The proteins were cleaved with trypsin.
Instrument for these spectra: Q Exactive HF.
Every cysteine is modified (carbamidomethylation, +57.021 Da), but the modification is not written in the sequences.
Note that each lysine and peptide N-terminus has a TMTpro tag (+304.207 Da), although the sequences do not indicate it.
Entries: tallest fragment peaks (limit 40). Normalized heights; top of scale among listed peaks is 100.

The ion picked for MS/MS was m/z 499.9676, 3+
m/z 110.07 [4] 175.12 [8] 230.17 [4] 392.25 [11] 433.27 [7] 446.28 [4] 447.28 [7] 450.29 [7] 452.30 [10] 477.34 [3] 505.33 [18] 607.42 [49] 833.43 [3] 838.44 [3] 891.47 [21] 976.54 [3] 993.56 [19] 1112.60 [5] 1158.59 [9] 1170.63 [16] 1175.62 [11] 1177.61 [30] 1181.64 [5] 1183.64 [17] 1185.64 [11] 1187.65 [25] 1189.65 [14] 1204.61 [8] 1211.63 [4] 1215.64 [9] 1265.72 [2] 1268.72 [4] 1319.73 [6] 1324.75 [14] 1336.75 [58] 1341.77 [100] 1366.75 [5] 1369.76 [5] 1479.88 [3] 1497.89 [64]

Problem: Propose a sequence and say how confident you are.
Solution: SLPSSDKR (0.99)

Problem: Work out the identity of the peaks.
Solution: y1 = 175.12; y2 = 607.42; y6 = 993.56; b1 = 392.25; b2 = 505.33; b6 = 891.47; y6-NH3 = 976.54; a2 = 477.34; parent = 1497.89

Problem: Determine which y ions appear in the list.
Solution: y1, y2 and y6.

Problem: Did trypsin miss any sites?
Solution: 1 missed, following K7.

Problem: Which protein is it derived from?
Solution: Electrogenic sodium bicarbonate cotransporter 1 (Slc4a4, Q9JI66), residues 396 to 403; number of other genes with the same peptide: 1.